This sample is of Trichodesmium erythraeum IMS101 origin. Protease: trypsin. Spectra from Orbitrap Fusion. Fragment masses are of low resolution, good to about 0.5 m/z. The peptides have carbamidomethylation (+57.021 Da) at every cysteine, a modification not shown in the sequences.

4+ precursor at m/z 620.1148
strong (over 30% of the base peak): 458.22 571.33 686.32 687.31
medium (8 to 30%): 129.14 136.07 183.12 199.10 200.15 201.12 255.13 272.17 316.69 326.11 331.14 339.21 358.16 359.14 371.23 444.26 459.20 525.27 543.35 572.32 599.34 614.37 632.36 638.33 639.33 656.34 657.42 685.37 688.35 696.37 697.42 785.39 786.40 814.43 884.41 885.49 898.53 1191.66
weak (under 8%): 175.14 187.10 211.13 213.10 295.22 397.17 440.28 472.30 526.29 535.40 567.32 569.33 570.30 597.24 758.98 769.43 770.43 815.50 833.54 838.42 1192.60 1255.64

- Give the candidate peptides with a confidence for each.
  AKLETILDPLKPLM(+15.99)LVDISVPR (prob. 0.99)

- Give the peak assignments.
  {"y1": 175.14, "b2-17": 183.12, "b2": 200.15, "y2-17": 255.13, "y2": 272.17, "b3-18": 295.22, "y3": 371.23, "y4-18": 440.28, "y4": 458.22, "y4 M+1": 459.20, "b5-18": 525.27, "b5": 543.35, "y15^3": 570.30, "y5": 571.33, "y5 M+1": 572.32, "b6-18": 638.33, "b6": 656.34, "b6 M+1": 657.42, "y6": 686.32, "y6 M+1": 687.31, "b7": 769.43, "y7": 785.39, "b8": 884.41, "b8 M+1": 885.49, "y8": 898.53, "y11": 1255.64}

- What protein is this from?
  Glutamyl-tRNA reductase (hemA, Q117I4), residues 263 to 284.